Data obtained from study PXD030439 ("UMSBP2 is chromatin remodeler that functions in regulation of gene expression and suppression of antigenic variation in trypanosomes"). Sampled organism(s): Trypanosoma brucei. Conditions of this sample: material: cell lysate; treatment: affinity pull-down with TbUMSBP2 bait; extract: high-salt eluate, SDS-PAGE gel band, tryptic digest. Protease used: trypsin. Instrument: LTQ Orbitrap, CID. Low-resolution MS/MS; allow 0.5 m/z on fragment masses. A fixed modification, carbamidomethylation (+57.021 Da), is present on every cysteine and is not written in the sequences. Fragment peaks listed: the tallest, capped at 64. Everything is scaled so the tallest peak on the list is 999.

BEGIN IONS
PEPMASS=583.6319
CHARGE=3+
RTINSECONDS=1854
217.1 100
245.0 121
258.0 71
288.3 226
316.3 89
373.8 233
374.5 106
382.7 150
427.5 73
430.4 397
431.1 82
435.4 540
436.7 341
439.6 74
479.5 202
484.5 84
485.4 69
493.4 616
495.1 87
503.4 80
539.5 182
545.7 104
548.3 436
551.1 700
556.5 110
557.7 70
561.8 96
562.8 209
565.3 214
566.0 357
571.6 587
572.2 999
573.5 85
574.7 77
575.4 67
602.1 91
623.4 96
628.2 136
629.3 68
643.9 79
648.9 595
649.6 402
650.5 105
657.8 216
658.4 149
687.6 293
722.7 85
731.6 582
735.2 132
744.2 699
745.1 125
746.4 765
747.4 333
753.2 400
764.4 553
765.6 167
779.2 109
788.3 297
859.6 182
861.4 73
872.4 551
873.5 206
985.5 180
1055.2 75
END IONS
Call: DELKQEELDTLM(ox)LR (near certain, 99%)
Modifications: oxidation on M12
Chemical formula: C73H125N19O28S
Calculated monoisotopic mass: 1747.8662 Da
Intensity explained: 45%
Backbone bonds with an ion: 9 of 13
Residues whose order the peaks leave open: L3-E7
Assigned peaks: 288.3 = y2, 435.4 = y3, 548.3 = y4, 649.6 = y5, 764.4 = y6, 382.7 = y6^2, 439.6 = y7^2, 753.2 = y12^2, 545.7 = y13^3, 245.0 = b2, 872.4 = b7, 436.7 = b7^2, 985.5 = b8, 493.4 = b8^2, 551.1 = b9^2, 657.8 = b11^2, 731.6 = b12^2, 788.3 = b13^2, 623.4 = y10-18^2, 217.1 = a2, 650.5 = y5 M+1, 765.6 = y6 M+1, 873.5 = b7 M+1